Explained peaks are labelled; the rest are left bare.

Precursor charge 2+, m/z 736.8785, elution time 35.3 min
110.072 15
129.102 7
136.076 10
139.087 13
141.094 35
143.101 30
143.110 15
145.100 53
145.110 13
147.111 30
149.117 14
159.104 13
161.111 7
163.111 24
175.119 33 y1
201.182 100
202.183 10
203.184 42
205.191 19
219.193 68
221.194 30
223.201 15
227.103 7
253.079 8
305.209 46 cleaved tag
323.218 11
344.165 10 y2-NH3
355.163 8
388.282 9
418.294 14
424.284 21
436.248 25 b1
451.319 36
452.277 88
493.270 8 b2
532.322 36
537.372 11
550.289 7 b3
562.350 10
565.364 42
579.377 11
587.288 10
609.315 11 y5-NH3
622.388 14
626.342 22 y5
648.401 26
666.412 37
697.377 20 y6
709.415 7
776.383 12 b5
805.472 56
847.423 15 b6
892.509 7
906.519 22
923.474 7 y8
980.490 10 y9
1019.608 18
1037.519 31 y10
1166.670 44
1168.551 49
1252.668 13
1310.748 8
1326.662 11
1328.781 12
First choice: [iTRAQ8plex]-MGGPEAPPAWR - leaning, 75%
Precursor neutral mass: 1471.742 Da

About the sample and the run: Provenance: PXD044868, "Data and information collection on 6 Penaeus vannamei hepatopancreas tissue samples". Organism: Penaeus vannamei. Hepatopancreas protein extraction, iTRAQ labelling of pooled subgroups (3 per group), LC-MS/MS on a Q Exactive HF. Experimental condition: material: hepatopancreas; treatment: white spot syndrome virus infection; time: 12 h post infection. Protease used: trypsin. For these measurements the instrument was Q Exactive HF.